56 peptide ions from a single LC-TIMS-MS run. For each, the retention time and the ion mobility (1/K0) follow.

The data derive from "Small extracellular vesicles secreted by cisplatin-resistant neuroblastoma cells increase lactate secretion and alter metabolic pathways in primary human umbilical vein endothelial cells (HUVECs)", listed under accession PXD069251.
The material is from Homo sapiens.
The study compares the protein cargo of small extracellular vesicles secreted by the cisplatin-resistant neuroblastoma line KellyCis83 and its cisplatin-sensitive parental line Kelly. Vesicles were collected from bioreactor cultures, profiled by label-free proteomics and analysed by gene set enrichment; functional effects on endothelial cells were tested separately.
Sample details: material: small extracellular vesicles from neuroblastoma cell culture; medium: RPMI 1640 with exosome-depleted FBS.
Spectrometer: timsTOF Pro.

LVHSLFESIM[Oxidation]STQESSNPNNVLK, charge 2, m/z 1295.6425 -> 1/K0 1.314, RT 37.0 min
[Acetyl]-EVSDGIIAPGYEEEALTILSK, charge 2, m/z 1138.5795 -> 1/K0 1.258, RT 57.2 min
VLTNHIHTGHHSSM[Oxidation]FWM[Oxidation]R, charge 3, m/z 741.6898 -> 1/K0 0.951, RT 13.8 min
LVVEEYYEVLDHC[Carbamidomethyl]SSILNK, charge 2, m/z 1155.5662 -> 1/K0 1.343, RT 44.8 min
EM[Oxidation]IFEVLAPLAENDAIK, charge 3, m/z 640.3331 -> 1/K0 0.949, RT 52.3 min
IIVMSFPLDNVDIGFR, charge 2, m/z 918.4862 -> 1/K0 1.116, RT 57.0 min
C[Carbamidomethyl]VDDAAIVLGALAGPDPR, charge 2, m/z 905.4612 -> 1/K0 1.255, RT 47.3 min
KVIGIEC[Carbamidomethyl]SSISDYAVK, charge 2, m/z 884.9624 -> 1/K0 1.110, RT 28.7 min
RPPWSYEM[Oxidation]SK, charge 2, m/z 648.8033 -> 1/K0 0.931, RT 15.7 min
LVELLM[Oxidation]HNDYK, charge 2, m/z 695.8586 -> 1/K0 1.016, RT 24.0 min
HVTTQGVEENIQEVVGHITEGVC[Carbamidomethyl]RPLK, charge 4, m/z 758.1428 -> 1/K0 1.015, RT 45.0 min
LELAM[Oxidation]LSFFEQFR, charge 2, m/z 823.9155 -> 1/K0 1.065, RT 55.1 min
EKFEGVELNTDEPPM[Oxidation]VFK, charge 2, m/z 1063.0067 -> 1/K0 1.189, RT 35.6 min
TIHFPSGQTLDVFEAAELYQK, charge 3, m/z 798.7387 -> 1/K0 1.017, RT 47.4 min
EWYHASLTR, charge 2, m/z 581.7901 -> 1/K0 0.899, RT 19.7 min
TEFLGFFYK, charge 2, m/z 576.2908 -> 1/K0 0.888, RT 45.6 min
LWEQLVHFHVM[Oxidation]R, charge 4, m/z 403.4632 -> 1/K0 0.742, RT 34.2 min
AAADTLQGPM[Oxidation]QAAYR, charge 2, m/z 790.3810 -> 1/K0 1.026, RT 19.0 min
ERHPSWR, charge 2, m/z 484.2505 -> 1/K0 0.812, RT 8.8 min
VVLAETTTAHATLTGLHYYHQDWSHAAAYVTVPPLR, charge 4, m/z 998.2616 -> 1/K0 1.122, RT 41.1 min
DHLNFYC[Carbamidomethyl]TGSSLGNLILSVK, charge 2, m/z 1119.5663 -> 1/K0 1.258, RT 50.5 min
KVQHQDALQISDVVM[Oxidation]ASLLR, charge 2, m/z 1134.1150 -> 1/K0 1.242, RT 39.2 min
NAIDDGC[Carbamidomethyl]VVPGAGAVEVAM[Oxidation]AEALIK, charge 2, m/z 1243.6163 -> 1/K0 1.316, RT 49.2 min
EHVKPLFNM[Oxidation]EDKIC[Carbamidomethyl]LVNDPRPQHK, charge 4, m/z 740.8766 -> 1/K0 0.978, RT 22.2 min
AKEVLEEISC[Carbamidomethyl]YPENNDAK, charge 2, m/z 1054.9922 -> 1/K0 1.191, RT 26.4 min
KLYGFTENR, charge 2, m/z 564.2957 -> 1/K0 0.898, RT 15.3 min
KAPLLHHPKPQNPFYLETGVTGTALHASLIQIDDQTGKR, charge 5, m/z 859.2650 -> 1/K0 1.095, RT 36.0 min
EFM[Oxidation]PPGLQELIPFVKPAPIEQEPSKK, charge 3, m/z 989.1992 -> 1/K0 1.020, RT 48.9 min
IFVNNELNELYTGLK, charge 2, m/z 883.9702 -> 1/K0 1.119, RT 46.3 min
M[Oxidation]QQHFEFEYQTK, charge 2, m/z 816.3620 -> 1/K0 1.062, RT 20.7 min
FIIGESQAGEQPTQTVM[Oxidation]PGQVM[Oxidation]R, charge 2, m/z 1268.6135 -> 1/K0 1.247, RT 30.4 min
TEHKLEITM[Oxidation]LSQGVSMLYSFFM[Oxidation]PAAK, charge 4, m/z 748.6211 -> 1/K0 0.981, RT 56.3 min
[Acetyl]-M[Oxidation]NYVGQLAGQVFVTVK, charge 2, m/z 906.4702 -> 1/K0 1.216, RT 55.2 min
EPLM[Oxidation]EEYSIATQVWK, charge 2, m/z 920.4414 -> 1/K0 1.112, RT 42.6 min
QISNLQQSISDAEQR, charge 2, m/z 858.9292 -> 1/K0 1.071, RT 26.7 min
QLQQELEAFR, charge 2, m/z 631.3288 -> 1/K0 0.942, RT 31.3 min
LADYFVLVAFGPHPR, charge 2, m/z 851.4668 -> 1/K0 1.180, RT 48.3 min
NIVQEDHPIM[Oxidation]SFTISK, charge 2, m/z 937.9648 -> 1/K0 1.142, RT 28.6 min
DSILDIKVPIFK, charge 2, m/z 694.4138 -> 1/K0 1.006, RT 48.7 min
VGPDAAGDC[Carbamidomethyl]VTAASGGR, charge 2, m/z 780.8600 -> 1/K0 1.017, RT 17.6 min
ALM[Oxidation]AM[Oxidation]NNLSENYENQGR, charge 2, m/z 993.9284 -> 1/K0 1.123, RT 19.4 min
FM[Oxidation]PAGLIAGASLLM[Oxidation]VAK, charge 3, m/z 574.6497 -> 1/K0 0.939, RT 49.4 min
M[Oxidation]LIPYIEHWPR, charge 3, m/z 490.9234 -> 1/K0 0.823, RT 37.3 min
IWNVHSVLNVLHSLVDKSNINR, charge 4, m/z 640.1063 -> 1/K0 0.898, RT 51.9 min
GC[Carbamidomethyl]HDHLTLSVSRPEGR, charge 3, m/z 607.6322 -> 1/K0 0.876, RT 13.7 min
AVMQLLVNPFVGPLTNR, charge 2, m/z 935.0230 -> 1/K0 1.166, RT 55.8 min
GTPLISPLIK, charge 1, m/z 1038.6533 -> 1/K0 1.168, RT 35.6 min
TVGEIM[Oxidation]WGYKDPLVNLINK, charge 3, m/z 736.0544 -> 1/K0 0.898, RT 46.5 min
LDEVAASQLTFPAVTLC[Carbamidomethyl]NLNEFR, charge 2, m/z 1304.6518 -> 1/K0 1.335, RT 55.0 min
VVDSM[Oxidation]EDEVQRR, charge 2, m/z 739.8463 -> 1/K0 1.030, RT 9.8 min
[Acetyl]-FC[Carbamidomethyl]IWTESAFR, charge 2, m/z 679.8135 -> 1/K0 0.973, RT 55.5 min
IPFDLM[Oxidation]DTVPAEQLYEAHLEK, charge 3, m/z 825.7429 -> 1/K0 1.047, RT 45.2 min
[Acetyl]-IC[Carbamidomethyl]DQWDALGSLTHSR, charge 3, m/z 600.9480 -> 1/K0 0.900, RT 42.2 min
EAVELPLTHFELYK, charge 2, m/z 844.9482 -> 1/K0 1.115, RT 43.1 min
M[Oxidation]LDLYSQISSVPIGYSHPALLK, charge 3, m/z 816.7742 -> 1/K0 1.087, RT 45.8 min
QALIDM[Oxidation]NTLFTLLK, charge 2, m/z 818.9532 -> 1/K0 1.080, RT 53.5 min